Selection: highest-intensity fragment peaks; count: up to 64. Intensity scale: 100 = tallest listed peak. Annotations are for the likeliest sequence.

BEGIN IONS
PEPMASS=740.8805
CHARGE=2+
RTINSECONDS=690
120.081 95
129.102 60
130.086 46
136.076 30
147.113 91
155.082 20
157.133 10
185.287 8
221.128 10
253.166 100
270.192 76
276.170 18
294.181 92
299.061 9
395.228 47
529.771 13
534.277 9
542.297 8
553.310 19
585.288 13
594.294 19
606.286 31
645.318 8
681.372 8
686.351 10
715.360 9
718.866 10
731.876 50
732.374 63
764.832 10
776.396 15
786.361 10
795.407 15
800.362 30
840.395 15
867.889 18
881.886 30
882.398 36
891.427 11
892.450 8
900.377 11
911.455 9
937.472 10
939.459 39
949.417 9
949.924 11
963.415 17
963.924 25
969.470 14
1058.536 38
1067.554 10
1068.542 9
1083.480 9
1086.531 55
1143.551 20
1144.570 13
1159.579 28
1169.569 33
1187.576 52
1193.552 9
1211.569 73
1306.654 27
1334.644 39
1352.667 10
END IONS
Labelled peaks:
* 147.11 = y1 +K
* 294.18 = y2 +F
* 395.23 = y3 +T
* 542.30 = y4 +F
* 686.35 = y6 +SG
* 1211.57 = y11
* 606.29 = y11(2+)
* 270.19 = b2 +IR
* 553.31 = b5 +PGE
* 681.37 = b6 +Q
* 795.41 = b7 +N
* 939.46 = b9 +SG
* 1086.53 = b10 +F
* 1187.58 = b11 +T
* 594.29 = b11(2+)
* 1334.64 = b12 +F
* 129.10 = y1-H2O
* 130.09 = y1-NH3
* 276.17 = y2-H2O
* 1193.55 = y11-H2O
* 253.17 = b2-NH3
* 1169.57 = b11-H2O
* 585.29 = b11-H2O(2+)
* 1058.54 = a10
* 1159.58 = a11
* 1306.65 = a12
* 731.88 = p-H2O(2+)
* 732.37 = p-NH3(2+)
* 155.08 = PG internal
* 120.08 = F immonium
Ranked matches:
#1 IRPGEQNSGFTFK	99%
Calculated monoisotopic mass: 1479.7470 Da | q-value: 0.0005 | Precursor neutral mass: 1479.746 Da | Order taken from the database: I1-R2, P3-E5, S8-G9

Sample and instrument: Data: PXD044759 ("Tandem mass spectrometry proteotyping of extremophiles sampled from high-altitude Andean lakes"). Digestion enzyme: trypsin. The data come from Q Exactive HF.